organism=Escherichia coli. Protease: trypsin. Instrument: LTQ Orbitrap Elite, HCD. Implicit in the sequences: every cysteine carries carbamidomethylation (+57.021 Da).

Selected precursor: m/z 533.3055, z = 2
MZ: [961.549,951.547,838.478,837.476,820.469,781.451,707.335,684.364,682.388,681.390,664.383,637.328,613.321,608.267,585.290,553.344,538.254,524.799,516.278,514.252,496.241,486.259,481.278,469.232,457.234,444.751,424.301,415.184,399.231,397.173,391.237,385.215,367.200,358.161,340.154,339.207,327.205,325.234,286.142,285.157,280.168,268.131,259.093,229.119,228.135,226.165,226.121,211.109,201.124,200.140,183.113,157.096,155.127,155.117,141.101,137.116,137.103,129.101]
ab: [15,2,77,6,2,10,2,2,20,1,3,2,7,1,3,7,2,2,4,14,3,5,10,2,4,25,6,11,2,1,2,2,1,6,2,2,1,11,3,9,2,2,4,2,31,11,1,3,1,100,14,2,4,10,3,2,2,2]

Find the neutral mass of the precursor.
Subtract 1.00728 from the m/z and multiply the result by 2: 1064.596 Da.

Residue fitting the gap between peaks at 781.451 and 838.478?
Taking the difference yields 57.027, in agreement with glycine (G), residue mass 57.021.

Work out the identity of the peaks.
y1	155.127
y2	226.165
y3	325.234
y4	424.301
y5	553.344
y6	682.388
y7	781.451
y8	838.478
b2	228.135
b3	285.157
y1-H2O	137.116
y6-H2O	664.383
y8-H2O	820.469
b2-NH3	211.109
b3-NH3	268.131
b4-NH3	367.200
b5-NH3	496.241
a2	200.140
internal-GV-CO	129.101
internal-GV	157.096
internal-VE-CO	201.124
internal-VE	229.119
internal-EE	259.093
internal-GVE	286.142
internal-VEE-H2O	340.154
internal-VEE	358.161
internal-LGVE	399.231
internal-GVEE	415.184
internal-VEEV	457.234

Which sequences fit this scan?
NLGVEEVVAK[Label:13C(6)15N(2)] [near certain, 99%]

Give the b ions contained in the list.
b2 and b3.

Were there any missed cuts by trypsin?
Zero.

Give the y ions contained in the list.
y1, y2, y3, y4, y5, y6, y7 and y8.